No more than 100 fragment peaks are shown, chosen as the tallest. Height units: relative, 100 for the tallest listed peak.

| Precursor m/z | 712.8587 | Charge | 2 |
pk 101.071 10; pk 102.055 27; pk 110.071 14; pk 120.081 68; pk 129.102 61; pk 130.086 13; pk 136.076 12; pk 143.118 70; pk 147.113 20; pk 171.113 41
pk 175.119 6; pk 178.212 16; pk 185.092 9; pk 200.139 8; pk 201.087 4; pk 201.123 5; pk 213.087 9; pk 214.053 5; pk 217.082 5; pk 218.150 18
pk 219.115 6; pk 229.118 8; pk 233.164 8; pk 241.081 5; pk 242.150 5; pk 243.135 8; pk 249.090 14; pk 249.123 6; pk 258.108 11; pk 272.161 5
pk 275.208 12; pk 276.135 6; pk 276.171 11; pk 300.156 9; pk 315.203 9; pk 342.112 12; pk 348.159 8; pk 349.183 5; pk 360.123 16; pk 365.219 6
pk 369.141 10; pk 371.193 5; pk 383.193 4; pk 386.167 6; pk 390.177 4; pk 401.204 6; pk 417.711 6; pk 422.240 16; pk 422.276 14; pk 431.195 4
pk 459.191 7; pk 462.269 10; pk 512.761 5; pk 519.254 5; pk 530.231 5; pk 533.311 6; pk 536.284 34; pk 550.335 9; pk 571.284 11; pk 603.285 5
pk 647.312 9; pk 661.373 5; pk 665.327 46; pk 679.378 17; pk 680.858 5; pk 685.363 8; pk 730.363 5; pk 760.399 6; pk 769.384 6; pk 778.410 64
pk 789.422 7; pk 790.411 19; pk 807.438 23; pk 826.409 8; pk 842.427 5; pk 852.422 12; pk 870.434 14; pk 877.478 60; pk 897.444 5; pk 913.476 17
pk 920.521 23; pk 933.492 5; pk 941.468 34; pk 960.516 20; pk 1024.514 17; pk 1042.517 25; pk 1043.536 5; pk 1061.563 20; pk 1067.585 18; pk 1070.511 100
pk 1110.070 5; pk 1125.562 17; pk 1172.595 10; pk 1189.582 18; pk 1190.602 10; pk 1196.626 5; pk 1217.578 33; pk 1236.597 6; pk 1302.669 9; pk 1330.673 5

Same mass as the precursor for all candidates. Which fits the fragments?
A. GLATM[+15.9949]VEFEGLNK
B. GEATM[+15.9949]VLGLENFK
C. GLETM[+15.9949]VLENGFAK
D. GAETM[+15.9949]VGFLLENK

C (GLETM[+15.9949]VLENGFAK).

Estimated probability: 0.99
Peak assignments: 102.055 [Imm-E]; 120.081 [Imm-F]; 129.102 [y(1)-H2O]; 130.086 [y(1)-NH3]; 143.118 [a(2)]; 147.113 [y(1)]; 171.113 [b(2)]; 200.139 [y(2)-H2O]; 201.123 [y(2)-NH3]; 218.150 [y(2)]; 219.115 [int FA]; 243.135 [int LE]; 249.090 [int TM[+15.9949]]; 272.161 [a(3)]; 276.135 [int GFA]; 300.156 [b(3)]; 348.159 [int TM[+15.9949]V]; 365.219 [y(3)]; 383.193 [b(4)-H2O]; 390.177 [int NGFA]; 401.204 [b(4)]; 422.240 [y(4)]; 512.761 [y(9) 2+]; 519.254 [y(5)-NH3]; 530.231 [b(5)-H2O]; 536.284 [y(5)]; 647.312 [b(6)]; 665.327 [y(6)]; 680.858 [parent-CH4SO 2+]; 760.399 [b(7)]; 778.410 [y(7)]; 877.478 [y(8)]; 960.516 [y(9)-CH4SO]; 1024.514 [y(9)]; 1061.563 [y(10)-CH4SO]; 1125.562 [y(10)]; 1190.602 [y(11)-CH4SO]; 1236.597 [y(11)-H2O]